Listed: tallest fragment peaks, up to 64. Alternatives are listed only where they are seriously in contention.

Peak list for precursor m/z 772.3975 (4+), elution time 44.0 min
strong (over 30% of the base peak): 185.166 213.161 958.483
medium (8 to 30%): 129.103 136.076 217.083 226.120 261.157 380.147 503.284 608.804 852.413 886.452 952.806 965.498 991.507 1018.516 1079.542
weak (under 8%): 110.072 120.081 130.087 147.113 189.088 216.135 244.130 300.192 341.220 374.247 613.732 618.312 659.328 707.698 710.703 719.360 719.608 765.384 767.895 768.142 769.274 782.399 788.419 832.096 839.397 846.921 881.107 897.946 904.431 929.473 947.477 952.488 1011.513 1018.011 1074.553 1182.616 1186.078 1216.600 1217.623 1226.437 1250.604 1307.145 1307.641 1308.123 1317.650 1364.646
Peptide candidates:
1. LVSEYMSKKIKVDEFVTHNLSFDEIN selected as M+1 (confidence 0.90)
Modifications: none
Monoisotopic mass: 3084.5478 Da
Backbone bonds with an ion: 8 of 25
Protein: Alcohol dehydrogenase class-3 (ADH5, P11766)
Taxon: Homo sapiens
Neutral mass: 3085.561 Da (M+1 peak)
Peaks accounted for: 110.072 (immonium H), 120.081 (immonium F), 136.076 (immonium Y), 185.166 (a(2)), 189.088 (int(SE-CO)), 213.161 (b(2)), 216.135 (int(SK)), 217.083 (int(SE)), 300.192 (b(3)), 380.147 (int(SEY)), 767.895 (p-NH3(4+)), 768.142 (p-NH3(4+)+i), 788.419 (y(20)(3+)), 832.096 (y(21)(3+)), 886.452 (y(22)(3+)), 929.473 (y(23)(3+)), 947.477 (b(24)(3+)), 958.483 (y(24)(3+)), 991.507 (y(25)(3+)), 1074.553 (y(18)(2+))

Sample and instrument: Taxon: Homo sapiens. Peptides were fragmented with HCD.